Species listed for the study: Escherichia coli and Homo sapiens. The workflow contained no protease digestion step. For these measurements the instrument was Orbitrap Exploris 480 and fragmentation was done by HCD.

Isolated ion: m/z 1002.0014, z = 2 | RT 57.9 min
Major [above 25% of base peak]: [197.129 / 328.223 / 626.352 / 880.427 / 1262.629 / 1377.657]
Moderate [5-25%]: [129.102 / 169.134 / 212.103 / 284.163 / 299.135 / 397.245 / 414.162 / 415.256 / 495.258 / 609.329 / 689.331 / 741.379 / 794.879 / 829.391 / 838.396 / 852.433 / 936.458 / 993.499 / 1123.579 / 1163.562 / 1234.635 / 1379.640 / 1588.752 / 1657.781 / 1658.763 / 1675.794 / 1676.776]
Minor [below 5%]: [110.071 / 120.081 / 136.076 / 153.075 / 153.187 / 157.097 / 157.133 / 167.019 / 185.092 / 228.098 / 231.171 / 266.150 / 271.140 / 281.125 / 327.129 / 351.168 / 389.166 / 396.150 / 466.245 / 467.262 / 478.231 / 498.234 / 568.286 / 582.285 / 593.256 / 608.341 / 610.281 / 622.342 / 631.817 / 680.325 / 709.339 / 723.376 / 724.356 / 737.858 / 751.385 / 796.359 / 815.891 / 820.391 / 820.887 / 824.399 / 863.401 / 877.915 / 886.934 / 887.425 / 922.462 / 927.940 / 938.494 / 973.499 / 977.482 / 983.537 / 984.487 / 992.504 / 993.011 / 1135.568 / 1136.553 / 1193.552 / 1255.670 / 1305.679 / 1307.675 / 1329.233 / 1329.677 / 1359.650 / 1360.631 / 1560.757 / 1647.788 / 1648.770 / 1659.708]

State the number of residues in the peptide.
18 residues.

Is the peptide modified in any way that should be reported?
Negative.

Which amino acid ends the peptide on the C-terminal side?
Leucine or isoleucine [L/I].

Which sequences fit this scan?
#1 ALGSHREEPWVDPNSPVL (secure, 99%)

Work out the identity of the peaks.
| m/z | ion |
|---|---|
| 110.07 | immonium H |
| 157.10 | int SP-CO |
| 157.13 | a2 |
| 169.13 | int PV-CO |
| 185.09 | int SP |
| 197.13 | int PV |
| 212.10 | int PN |
| 231.17 | y2 |
| 266.15 | int SPV-H2O |
| 281.13 | int PNS-H2O |
| 284.16 | int SPV |
| 299.14 | int PNS |
| 327.13 | int DPN |
| 328.22 | y3 |
| 397.25 | y4-H2O |
| 414.16 | int DPNS |
| 415.26 | y4 |
| 466.25 | b5 |
| 495.26 | int PNSPV |
| 498.23 | int PWVD |
| 582.29 | b10^2 |
| 608.34 | y6-H2O |
| 609.33 | y6-NH3 |
| 622.34 | b6 |
| 626.35 | y6 |
| 631.82 | b11^2 |
| 680.33 | b12-H2O^2 |
| 689.33 | b12^2 |
| 724.36 | y7-NH3 |
| 737.86 | b13^2 |
| 741.38 | y7 |
| 751.39 | b7 |
| 794.88 | b14^2 |
| 829.39 | b15-H2O^2 |
| 838.40 | b15^2 |
| 852.43 | a8 |
| 863.40 | b8-NH3 |
| 877.92 | b16-H2O^2 |
| 880.43 | b8 |
| 927.94 | b17-NH3^2 |
| 936.46 | b17^2 |
| 977.48 | b9 |
| 993.50 | parent-NH3^2 |
| 1123.58 | y10 |
| 1135.57 | a10 |
| 1163.56 | b10 |
| 1234.64 | a11 |
| 1262.63 | b11 |
| 1359.65 | b12-H2O |
| 1360.63 | b12-NH3 |
| 1377.66 | b12 |
| 1560.76 | a14 |
| 1588.75 | b14 |
| 1647.79 | a15 |
| 1657.78 | b15-H2O |
| 1658.76 | b15-NH3 |
| 1675.79 | b15 |